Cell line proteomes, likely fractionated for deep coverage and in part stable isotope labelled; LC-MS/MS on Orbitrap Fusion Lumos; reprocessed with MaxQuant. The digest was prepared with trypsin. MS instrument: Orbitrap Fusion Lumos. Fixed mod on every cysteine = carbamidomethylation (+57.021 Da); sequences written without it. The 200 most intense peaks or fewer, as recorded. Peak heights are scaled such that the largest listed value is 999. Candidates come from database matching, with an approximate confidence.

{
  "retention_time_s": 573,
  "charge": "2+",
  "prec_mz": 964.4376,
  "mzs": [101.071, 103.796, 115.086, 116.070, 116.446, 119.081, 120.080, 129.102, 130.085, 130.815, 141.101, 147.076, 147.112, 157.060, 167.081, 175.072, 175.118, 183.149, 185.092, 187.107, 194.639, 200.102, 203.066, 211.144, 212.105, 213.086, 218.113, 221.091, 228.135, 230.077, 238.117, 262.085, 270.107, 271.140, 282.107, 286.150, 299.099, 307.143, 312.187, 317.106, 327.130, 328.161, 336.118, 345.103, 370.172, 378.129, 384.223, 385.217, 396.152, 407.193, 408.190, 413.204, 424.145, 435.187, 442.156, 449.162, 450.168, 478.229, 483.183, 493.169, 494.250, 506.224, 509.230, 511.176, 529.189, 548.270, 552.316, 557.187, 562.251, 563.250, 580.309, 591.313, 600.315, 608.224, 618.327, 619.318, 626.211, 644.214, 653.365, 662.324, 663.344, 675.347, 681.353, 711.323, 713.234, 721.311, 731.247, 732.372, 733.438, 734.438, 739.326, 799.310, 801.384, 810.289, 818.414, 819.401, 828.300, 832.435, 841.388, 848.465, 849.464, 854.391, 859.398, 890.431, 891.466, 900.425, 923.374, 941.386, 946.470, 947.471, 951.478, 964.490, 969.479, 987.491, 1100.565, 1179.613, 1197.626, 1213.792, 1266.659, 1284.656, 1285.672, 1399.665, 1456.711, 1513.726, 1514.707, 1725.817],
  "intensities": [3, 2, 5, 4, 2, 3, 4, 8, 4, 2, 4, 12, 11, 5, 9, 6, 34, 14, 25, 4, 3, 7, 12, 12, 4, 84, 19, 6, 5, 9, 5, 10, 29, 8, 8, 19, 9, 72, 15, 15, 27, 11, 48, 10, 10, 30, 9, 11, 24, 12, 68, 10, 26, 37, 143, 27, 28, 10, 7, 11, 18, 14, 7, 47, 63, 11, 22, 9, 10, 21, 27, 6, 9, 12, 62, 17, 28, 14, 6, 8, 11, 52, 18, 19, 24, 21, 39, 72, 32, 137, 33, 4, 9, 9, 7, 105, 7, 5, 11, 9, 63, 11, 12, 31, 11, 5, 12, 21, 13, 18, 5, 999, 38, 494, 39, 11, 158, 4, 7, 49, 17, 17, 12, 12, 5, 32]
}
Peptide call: SDPDGGDSPLPASGGPLTCK (prob. 99%)
PTMs: only the fixed ones; Monoisotopic mass: 1926.8629 Da; Mass error: -1.2 ppm; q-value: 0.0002; Measured neutral mass: 1926.861 Da; Stretches of unproven order: S1-D2, P3-D4, P16-L17
Explained peaks:
* 147.112 = y(1)
* 307.143 = y(2)
* 408.190 = y(3)
* 618.327 = y(5)
* 675.347 = y(6)
* 732.372 = y(7)
* 819.401 = y(8)
* 890.431 = y(9)
* 987.491 = y(10)
* 494.250 = y(10) 2+
* 1100.565 = y(11)
* 1197.626 = y(12)
* 1284.656 = y(13)
* 1456.711 = y(15)
* 1513.726 = y(16)
* 1725.817 = y(18)
* 203.066 = b(2)
* 529.189 = b(6)
* 644.214 = b(7)
* 731.247 = b(8)
* 828.300 = b(9)
* 941.386 = b(10)
* 129.102 = y(1)-H2O
* 130.085 = y(1)-NH3
* 600.315 = y(5)-H2O
* 801.384 = y(8)-H2O
* 969.479 = y(10)-H2O
* 1179.613 = y(12)-H2O
* 1266.659 = y(13)-H2O
* 282.107 = b(3)-H2O
* 511.176 = b(6)-H2O
* 713.234 = b(8)-H2O
* 810.289 = b(9)-H2O
* 923.374 = b(10)-H2O
* 175.072 = a(2)
* 167.081 = internal SP-H2O
* 183.149 = internal PL-CO
* 185.092 = internal SP
* 211.144 = internal PL
* 213.086 = internal DP
* 230.077 = internal DGG
* 262.085 = internal TC
* 270.107 = internal PDG
* 317.106 = internal GGDS
* 327.130 = internal PDGG
* 345.103 = internal DGGD
* 370.172 = internal PASGG
* 413.204 = internal DSPL
* 442.156 = internal PDGGD